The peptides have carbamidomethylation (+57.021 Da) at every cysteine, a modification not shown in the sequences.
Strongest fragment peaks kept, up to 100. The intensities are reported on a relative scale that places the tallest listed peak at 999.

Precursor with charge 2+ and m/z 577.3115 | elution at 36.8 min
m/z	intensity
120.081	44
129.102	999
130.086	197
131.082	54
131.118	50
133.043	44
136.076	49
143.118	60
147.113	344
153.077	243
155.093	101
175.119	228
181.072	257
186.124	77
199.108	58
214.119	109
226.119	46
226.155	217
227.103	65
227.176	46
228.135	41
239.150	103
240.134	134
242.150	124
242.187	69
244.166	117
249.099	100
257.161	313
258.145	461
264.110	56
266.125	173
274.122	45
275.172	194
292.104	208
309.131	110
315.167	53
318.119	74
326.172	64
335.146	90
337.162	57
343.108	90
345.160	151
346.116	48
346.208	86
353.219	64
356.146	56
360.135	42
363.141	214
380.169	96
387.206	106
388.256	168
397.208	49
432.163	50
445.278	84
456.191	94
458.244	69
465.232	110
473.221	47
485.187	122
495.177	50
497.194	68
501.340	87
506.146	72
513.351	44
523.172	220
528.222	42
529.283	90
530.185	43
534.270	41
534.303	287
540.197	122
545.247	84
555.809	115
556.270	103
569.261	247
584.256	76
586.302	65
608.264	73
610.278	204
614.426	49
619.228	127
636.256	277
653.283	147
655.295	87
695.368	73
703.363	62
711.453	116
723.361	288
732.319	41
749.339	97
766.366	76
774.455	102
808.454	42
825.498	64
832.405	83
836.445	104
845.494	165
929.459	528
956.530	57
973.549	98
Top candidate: [Carbamyl]-HQACLLLQK - near certain
Elemental formula: C49H84N16O14S; Monoisotopic mass: 1152.6074 Da; Precursor mass error: +0.9 ppm; Share of listed intensity explained: 46%; Backbone bonds with an ion: 8 of 8; Protein: Myb-binding protein 1A (MYBBP1A, Q9BQG0); Species: Homo sapiens; Neutral mass: 1152.608 Da
Marked peaks:
147.113,y1
275.172,y2
388.256,y3
501.340,y4
614.426,y5
774.455,y6
845.494,y7
973.549,y8
181.072,b1
309.131,b2
380.169,b3
540.197,b4
653.283,b5
766.366,b6
129.102,y1-H2O
130.086,y1-NH3
257.161,y2-H2O
258.145,y2-NH3
956.530,y8-NH3
292.104,b2-NH3
363.141,b3-NH3
523.172,b4-NH3
636.256,b5-NH3
749.339,b6-NH3
153.077,a1
345.160,internal ACL
360.135,internal QAC
387.206,internal CLL
458.244,internal ACLL
473.221,internal QACL
133.043,imm C(cam)
Probably co-isolated: PKPEEEVAQK, charge 2, m/z 577.81; its peaks: b2 226.155, y3 346.208, y4 445.278, y6 703.363, y7 832.405, y8 929.459

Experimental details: Biological source: Homo sapiens. Experimental condition: clinical group: histologically normal; time: adult; material: CD4+ T cells; extract: basic reversed-phase peptide fractionation; method: basic reversed-phase fractionation, LTQ Orbitrap Elite; fraction: 09. Cleaved with trypsin. Tandem mass spectra were obtained by HCD.